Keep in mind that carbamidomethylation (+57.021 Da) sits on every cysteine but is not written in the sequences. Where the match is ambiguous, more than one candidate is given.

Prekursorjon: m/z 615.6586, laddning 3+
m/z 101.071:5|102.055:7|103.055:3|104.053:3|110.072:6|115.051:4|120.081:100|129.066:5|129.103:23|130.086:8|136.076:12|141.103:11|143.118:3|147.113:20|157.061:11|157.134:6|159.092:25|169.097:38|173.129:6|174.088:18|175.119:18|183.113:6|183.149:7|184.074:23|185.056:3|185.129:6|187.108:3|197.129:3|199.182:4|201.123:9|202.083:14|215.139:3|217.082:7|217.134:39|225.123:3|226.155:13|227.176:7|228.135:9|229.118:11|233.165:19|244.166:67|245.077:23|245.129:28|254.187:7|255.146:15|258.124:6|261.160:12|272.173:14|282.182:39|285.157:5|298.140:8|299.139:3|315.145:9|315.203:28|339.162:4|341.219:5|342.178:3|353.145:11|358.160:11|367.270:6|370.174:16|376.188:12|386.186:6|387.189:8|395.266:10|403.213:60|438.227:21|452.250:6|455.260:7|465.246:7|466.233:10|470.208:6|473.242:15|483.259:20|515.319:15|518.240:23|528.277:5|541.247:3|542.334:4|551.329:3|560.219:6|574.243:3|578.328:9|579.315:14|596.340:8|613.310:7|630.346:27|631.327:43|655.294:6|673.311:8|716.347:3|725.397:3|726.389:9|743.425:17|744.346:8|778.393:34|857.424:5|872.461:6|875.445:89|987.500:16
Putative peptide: MAWQGVALLPFIDMPR (99%)
PTMs: none | Chemical formula: C86H133N21O20S2 | Precursor error: +3.4 ppm | Backbone bonds with an ion: 11 of 15 | Source protein: 5'-3' exoribonuclease 2 (exr-1, Q8WZX5) | Measured neutral mass: 1843.954 Da
Ions assigned: 101.071 is imm(Q) | 104.053 is imm(M) | 120.081 is imm(F) | 159.092 is imm(W) | 175.119 is y(1)+ | 228.135 is internal GVA | 255.146 is y(2)-NH3+ | 272.173 is y(2)+ | 285.157 is internal QGV | 341.219 is internal GVAL | 376.188 is internal FID | 386.186 is y(3)-NH3+ | 395.266 is internal ALLP | 403.213 is y(3)+ | 438.227 is y(7)++ | 473.242 is internal PFID | 518.240 is y(4)+ | 574.243 is b(5)+ | 613.310 is y(5)-H2O+ | 631.327 is y(5)+ | 655.294 is b(6)-H2O+ | 673.311 is b(6)+ | 744.346 is b(7)+ | 778.393 is y(6)+ | 857.424 is b(8)+ | 875.445 is y(7)+

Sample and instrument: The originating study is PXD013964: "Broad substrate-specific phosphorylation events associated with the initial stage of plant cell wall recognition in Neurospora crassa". The sample was prepared from Neurospora crassa. Experimental condition: strain: FGSC 2489; genotype: wild type; medium: Vogel's salts, pre-grown on 2% sucrose; treatment: D-galacturonic acid + L-rhamnose; dose: 1 mM each; time: 2 minute. The proteins had been digested by trypsin. These spectra were measured on Q Exactive.